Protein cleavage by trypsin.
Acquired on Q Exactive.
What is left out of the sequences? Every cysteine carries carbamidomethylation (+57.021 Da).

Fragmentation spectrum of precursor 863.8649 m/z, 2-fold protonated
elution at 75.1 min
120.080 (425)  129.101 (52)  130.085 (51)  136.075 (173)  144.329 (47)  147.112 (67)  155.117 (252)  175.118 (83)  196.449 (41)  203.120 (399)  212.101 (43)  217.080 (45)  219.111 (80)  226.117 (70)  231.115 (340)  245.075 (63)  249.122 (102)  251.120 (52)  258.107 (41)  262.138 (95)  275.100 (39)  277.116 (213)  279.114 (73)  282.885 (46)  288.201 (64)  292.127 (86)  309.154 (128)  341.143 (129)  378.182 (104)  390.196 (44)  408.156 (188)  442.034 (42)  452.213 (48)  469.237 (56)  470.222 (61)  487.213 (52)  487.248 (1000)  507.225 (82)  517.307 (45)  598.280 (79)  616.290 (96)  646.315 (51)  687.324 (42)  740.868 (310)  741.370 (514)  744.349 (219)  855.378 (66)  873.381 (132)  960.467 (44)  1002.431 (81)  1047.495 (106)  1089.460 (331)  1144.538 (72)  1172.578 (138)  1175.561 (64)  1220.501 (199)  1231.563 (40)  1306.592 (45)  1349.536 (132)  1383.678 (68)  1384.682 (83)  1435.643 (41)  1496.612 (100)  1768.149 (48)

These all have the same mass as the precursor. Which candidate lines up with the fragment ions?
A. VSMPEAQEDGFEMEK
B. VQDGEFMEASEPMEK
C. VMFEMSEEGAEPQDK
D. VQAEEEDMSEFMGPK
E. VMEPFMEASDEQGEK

Answer C: VMFEMSEEGAEPQDK. A count of matched b and y ions gives 1 for A, 1 for B, 16 for C, 1 for D and 3 for E.

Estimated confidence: 99%
Labelled peaks:
| m/z | ion |
|---|---|
| 147.112 | y1 +K |
| 262.138 | y2 +D |
| 390.196 | y3 +Q |
| 487.248 | y4 +P |
| 616.290 | y5 +E |
| 687.324 | y6 +A |
| 744.349 | y7 +G |
| 873.381 | y8 +E |
| 1002.431 | y9 +E |
| 1089.460 | y10 +S |
| 1220.501 | y11 +M |
| 1349.536 | y12 +E |
| 1496.612 | y13 +F |
| 231.115 | b2 +VM |
| 378.182 | b3 +F |
| 507.225 | b4 +E |
| 129.101 | y1-H2O |
| 130.085 | y1-NH3 |
| 469.237 | y4-H2O |
| 470.222 | y4-NH3 |
| 598.280 | y5-H2O |
| 855.378 | y8-H2O |
| 203.120 | a2 |
| 217.080 | internal-SE |
| 226.117 | internal-PQ |
| 249.122 | internal-FE-CO |
| 251.120 | internal-MF-CO |
| 258.107 | internal-EGA |
| 277.116 | internal-FE |
| 279.114 | internal-MF |
| 341.143 | internal-PQD |
| 408.156 | internal-MFE |
| 120.080 | immonium F |